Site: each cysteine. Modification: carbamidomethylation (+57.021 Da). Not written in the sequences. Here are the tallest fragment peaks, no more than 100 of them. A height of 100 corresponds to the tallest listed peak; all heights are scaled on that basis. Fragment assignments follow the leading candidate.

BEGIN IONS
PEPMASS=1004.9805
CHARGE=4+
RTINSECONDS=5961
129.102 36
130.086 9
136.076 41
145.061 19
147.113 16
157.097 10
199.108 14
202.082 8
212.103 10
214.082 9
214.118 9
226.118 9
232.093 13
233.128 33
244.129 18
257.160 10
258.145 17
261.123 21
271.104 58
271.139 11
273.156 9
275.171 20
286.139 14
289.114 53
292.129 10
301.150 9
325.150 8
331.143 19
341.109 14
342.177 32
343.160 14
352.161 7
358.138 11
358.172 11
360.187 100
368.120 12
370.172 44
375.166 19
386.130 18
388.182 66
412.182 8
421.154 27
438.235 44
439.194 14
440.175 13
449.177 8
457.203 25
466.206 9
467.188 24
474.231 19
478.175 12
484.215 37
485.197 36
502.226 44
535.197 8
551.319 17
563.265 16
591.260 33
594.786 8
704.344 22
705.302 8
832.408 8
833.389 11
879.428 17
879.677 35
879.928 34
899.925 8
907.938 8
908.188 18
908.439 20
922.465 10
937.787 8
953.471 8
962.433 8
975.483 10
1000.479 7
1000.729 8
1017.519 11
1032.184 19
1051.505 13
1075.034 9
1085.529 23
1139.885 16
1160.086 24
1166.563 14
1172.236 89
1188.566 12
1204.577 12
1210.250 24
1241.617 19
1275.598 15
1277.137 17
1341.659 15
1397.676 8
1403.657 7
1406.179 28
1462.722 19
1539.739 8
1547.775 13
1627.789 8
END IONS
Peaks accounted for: 147.11 y1 +K; 275.17 y2 +Q; 438.24 y3 +Y; 551.32 y4 +I; 922.47 y7 +NQE; 1051.51 y8 +E; 1188.57 y9 +H; 594.79 y9++; 1275.60 y10 +S; 1403.66 y11 +Q; 832.41 y13++ +FL; 953.47 y15++ +IE; 1017.52 y16++ +K; 1075.03 y17++ +D; 1160.09 y19++ +GL; 1241.62 y20++ +Y; 1277.14 y21++ +A; 1341.66 y22++ +E; 1406.18 y23++ +E; 937.79 y23+++; 1462.72 y24++ +I; 975.48 y24+++; 1547.78 y26++ +GL; 1032.18 y26+++; 1627.79 y27++ +C; 1085.53 y27+++; 1139.89 y28+++ +Y; 1172.24 y29+++ +P; 1210.25 y30+++ +N; 145.06 b2 +SG; 232.09 b3 +S; 289.11 b4 +G; 388.18 b5 +V; 502.23 b6 +N; 129.10 y1-H2O; 130.09 y1-NH3; 257.16 y2-H2O; 258.15 y2-NH3; 1397.68 y23-NH3++; 214.08 b3-H2O; 271.10 b4-H2O; 370.17 b5-H2O; 484.22 b6-H2O; 485.20 b6-NH3; 360.19 a5; 474.23 a6; 1000.48 p-NH3++++; 157.10 GV internal; 202.08 GSG internal; 212.10 NP internal; 214.12 VN internal; 233.13 PY-CO internal; 244.13 DK internal; 261.12 PY internal; 271.14 GVN internal; 286.14 GLD internal; 292.13 YQ internal; 301.15 GSGV internal; 331.14 CGL internal; 358.17 SGVN internal; 375.17 NPY internal; 421.15 PYC internal; 478.18 PYCG internal; 535.20 NPYC internal; 591.26 PYCGL internal; 704.34 PYCGLI internal; 136.08 immonium Y; 1000.73 p-NH3++++ M+1
Top candidate: SGSGVNPYCGLIEEAYGLDKIEFLQSHENQEIYQK with an M+1 precursor (very likely)
Formula: C177H267N45O60S | Monoisotopic mass: 4014.8946 Da | Bond coverage: 27 of 34 | Species: Homo sapiens | Precursor neutral mass: 4015.893 Da (M+1 peak) | Order not shown by the fragments: S1-G2, G10-L11, G17-L18, I21-E22, F23-L24, N29-E31

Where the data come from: This sample is of Homo sapiens origin. Sample details: material: bladder tissue; method: LC-MS/MS, Q Exactive HF. Protease: trypsin. Fragmentation by HCD.